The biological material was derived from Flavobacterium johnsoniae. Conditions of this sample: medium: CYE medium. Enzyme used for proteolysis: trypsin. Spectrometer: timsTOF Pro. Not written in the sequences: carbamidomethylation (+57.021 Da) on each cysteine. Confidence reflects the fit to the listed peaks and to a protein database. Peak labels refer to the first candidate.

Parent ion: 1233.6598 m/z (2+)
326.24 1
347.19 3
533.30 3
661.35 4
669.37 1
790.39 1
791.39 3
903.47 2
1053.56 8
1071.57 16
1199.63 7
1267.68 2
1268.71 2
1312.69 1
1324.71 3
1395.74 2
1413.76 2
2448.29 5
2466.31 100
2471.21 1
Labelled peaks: y3 +EAK = 347.19, y5 +SV = 533.30, y7 +GA = 661.35, y8 +E = 790.39, y9 +I = 903.47, y11 +PA = 1071.57, y13 +GA = 1199.63, y14 +L = 1312.69, y15 +T = 1413.76, b3 +VLL = 326.24, b6 +LDD = 669.37, b10 = 1053.56, b12 +TL = 1267.68, b13 +G = 1324.71, b14 +A = 1395.74, p = 2466.31
Rank 1: VLLLDDNGNVTLGAPAIEGASVEAK, probability 99%
Chemical formula: C107H180N28O38; Monoisotopic mass: 2465.3013 Da; Cleavages seen: 12 of 24; From protein: Large ribosomal subunit protein bL21 (rplU, A5FJP5); Position in protein: 38-62; Species: Flavobacterium johnsoniae; Observed mass: 2465.305 Da; Order taken from the database: V1-L3, L4-D6, N7-V10, P15-A16, G19-A20, S21-V22, E23-K25